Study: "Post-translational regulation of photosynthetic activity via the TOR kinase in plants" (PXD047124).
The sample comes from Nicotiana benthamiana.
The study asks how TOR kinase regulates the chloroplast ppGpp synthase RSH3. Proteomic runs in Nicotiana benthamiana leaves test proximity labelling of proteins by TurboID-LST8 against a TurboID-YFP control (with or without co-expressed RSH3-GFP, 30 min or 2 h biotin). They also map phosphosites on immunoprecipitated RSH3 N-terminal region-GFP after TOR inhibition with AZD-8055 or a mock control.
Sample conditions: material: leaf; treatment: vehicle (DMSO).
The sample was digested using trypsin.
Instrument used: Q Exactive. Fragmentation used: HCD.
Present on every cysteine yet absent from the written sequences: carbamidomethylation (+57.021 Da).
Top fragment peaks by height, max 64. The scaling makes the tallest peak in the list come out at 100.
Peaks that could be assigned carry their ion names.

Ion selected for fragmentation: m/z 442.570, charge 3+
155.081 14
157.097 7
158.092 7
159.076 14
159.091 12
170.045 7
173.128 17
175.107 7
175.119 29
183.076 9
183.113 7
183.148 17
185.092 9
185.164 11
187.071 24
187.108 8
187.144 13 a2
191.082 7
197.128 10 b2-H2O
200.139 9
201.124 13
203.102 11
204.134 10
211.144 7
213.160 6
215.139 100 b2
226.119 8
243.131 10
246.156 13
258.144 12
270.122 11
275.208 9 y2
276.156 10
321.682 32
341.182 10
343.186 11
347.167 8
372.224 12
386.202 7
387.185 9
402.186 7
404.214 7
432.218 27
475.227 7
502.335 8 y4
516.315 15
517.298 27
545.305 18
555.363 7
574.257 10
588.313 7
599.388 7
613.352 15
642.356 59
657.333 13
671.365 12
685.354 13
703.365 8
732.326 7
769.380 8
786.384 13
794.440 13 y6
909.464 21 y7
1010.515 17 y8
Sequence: ITTTDYENLKK (confidence 0.99)
Chemical formula: C58H96N14O21; Calculated mass: 1324.6874 Da; Share of listed intensity explained: 21%; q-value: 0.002